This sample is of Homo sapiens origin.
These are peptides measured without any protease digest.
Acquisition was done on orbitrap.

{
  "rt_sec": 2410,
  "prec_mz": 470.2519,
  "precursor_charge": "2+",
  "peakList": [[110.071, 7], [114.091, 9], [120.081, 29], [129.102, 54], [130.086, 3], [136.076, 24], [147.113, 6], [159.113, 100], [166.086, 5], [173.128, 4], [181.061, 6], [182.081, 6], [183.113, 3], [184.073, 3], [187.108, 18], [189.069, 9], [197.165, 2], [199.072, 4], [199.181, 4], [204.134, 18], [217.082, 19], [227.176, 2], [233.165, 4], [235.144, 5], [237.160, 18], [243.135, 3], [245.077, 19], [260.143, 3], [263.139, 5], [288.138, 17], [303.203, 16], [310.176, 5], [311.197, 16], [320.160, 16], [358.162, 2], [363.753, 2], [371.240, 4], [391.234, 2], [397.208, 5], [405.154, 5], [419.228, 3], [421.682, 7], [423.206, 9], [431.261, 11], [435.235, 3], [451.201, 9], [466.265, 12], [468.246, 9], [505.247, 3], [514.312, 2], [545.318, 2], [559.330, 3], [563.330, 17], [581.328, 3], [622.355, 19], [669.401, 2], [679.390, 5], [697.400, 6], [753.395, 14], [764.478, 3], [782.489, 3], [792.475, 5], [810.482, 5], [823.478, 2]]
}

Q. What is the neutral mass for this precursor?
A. It comes to 938.489 Da, via (m/z − 1.00728) × 2.

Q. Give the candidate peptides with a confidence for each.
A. SVMGVYVGK - 0.99

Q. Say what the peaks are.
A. y1 (147.11) | y2 (204.13) | y3 (303.20) | y4 (466.27) | y6 (622.36) | y7 (753.40) | b2 (187.11) | y1-H2O (129.10) | y1-NH3 (130.09) | a2 (159.11) | internal-VMG (288.14) | internal-GVY (320.16) | internal-GVYV (419.23) | internal-MGVY (451.20) | immonium Y (136.08)

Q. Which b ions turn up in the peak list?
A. b2.

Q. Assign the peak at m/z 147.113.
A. m/z 147.113, ion y1, the last residue (K), charge 1+.